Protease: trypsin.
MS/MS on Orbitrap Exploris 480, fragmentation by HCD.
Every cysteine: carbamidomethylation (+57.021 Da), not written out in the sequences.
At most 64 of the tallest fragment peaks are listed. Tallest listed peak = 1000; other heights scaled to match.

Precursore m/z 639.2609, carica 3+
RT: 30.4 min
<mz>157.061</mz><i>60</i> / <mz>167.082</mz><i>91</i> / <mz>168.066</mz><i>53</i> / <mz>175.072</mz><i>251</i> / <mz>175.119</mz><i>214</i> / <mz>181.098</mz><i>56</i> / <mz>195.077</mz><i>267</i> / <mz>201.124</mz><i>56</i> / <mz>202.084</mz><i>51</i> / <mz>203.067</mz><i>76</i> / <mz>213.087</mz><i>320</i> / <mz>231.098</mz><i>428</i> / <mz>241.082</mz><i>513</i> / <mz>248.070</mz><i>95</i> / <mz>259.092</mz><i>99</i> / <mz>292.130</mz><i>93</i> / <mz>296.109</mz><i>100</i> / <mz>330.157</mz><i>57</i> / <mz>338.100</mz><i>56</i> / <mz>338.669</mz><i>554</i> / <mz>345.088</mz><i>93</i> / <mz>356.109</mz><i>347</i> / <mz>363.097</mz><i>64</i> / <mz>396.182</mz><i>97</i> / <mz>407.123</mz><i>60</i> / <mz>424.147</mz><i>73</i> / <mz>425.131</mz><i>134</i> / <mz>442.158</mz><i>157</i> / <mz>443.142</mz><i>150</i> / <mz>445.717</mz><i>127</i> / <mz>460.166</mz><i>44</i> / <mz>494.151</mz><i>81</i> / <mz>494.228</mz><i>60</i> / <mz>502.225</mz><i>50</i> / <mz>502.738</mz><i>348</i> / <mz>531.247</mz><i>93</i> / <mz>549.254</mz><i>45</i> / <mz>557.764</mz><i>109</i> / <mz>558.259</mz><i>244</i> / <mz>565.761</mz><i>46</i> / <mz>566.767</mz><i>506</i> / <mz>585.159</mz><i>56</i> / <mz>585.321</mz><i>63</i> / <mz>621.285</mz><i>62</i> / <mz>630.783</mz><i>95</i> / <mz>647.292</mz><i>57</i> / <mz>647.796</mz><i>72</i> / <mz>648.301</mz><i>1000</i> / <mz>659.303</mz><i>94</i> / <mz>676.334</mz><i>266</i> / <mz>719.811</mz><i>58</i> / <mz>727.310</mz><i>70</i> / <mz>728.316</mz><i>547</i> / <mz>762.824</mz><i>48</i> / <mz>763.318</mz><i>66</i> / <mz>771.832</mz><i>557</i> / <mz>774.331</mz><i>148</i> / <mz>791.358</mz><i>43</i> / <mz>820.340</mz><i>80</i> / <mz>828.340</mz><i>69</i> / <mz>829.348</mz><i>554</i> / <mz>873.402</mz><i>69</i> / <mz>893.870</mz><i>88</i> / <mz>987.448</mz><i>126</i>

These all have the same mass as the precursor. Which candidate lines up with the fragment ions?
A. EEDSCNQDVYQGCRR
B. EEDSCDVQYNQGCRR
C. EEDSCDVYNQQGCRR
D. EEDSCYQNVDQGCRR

EEDSCYQNVDQGCRR, option D. Count of matched b and y ions: 9 for A, 9 for B, 9 for C and 14 for D.

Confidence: 0.99
Peak annotations:
  175.072 int DS-CO
  175.119 y1
  203.067 int DS
  231.098 a2
  241.082 b2-H2O
  248.070 int SC
  259.092 b2
  292.130 int YQ
  330.157 y5-NH3^2
  338.669 y5^2
  345.088 int DSC-H2O
  356.109 b3-H2O
  363.097 int DSC
  396.182 y6^2
  443.142 b4-H2O
  445.717 y7^2
  494.228 y8-NH3^2
  502.738 y8^2
  531.247 y4-NH3
  557.764 y9-H2O^2
  558.259 y9-NH3^2
  566.767 y9^2
  648.301 y10^2
  659.303 y5-NH3
  676.334 y5
  728.316 y11^2
  762.824 y12-H2O^2
  763.318 y12-NH3^2
  771.832 y12^2
  774.331 y6-NH3
  791.358 y6
  820.340 y13-H2O^2
  829.348 y13^2
  873.402 y7-NH3
  893.870 y14^2
  987.448 y8-NH3